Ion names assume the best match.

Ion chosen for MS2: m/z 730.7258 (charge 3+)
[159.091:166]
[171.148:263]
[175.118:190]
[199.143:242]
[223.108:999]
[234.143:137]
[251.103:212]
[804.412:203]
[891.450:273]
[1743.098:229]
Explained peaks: y(2) = 234.143, y(8) = 804.412, y(9) = 891.450, b(2) = 199.143, a(2) = 171.148
Likeliest peptide: VVLGFLNSLVGAESDELAAASK (60%)

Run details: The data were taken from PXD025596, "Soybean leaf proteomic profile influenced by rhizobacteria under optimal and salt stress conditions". This one is from Glycine max. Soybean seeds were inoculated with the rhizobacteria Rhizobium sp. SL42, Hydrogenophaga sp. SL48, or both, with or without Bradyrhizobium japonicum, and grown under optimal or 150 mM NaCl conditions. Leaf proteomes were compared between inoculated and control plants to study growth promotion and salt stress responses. Protease: trypsin. Data were collected on Q Exactive HF.